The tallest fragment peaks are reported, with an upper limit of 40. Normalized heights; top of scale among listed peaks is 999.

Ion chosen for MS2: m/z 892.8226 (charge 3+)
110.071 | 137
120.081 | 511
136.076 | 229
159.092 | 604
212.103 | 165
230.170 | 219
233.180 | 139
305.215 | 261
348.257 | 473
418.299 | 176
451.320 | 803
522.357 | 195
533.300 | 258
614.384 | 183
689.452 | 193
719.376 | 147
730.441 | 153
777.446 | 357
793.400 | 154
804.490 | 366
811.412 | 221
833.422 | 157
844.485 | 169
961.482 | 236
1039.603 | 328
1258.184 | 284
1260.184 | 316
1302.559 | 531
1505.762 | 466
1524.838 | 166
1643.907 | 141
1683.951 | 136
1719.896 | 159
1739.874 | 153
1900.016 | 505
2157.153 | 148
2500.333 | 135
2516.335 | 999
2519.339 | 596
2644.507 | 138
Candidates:
* [TMTpro]-TNPLNITLPFSFIDYYK[TMTpro] with a sodium ion in place of a proton (+21.982 Da) (unlocalised) [90%]
Protein match: Heat shock 70 kDa protein 12A (Hspa12a, A0A8I6A691)
Organism: Rattus norvegicus
Peak labels:
120.081: immonium F
136.076: immonium Y
305.215: intact tag
451.320: y1+
614.384: y2+
730.441: b4+
777.446: y3+
844.485: b5+
1505.762: y9+
1719.896: y11+
1900.016: b14+
2157.153: y15+

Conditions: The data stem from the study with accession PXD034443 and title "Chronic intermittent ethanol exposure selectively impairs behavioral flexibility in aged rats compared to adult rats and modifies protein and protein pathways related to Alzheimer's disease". The sample was taken from Rattus norvegicus. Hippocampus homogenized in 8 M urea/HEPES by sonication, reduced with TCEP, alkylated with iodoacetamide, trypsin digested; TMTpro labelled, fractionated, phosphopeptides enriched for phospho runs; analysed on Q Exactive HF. The sample: material: hippocampus; time: aged (70 weeks old at start); tmt mix: ethanol gavage and water gavage rats; fraction: 24. Digestion of the proteins employed trypsin. Instrument = Q Exactive HF.